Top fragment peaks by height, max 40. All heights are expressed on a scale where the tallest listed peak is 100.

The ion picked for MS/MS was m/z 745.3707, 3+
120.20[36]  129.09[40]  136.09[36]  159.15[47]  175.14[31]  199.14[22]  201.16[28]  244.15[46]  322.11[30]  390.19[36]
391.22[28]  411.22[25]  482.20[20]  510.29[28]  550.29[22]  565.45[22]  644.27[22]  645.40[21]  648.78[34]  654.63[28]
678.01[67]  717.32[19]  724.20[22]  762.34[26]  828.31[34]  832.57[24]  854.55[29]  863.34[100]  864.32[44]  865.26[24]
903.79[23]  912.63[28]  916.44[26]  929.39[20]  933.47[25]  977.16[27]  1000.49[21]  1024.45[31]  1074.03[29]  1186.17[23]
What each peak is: 175.14 -> y1; 762.34 -> y6; 863.34 -> y7; 1000.49 -> y8; 912.63 -> y15^2; 654.63 -> y16^3; 1024.45 -> y17^2; 1074.03 -> y18^2; 411.22 -> b4; 510.29 -> b5; 565.45 -> y9-H2O^2; 159.15 -> a2; 482.20 -> a5; 120.20 -> Imm-F; 864.32 -> y7 iso1
Top hit: SVSHVTEAEFFHTIETLMR (confidence 0.90)
Monoisotopic mass: 2233.0838 Da
Precursor error: +2.9 ppm
Bonds covered: 9 of 18
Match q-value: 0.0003
Residues whose order the peaks leave open: T6-F11, I14-M18

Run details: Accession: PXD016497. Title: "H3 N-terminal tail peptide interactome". The sample was prepared from Xenopus laevis. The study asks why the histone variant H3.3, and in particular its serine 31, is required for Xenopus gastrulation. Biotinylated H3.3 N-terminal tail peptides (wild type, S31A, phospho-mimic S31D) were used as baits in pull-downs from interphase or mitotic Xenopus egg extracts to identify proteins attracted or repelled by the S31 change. Sample details: material: egg extract; extract: biotinylated H3.3 N-terminal tail peptide pull-down, streptavidin beads. Protease: trypsin. Instrument: Orbitrap Fusion (fragmentation by HCD). Low-resolution MS/MS; allow 0.5 m/z on fragment masses.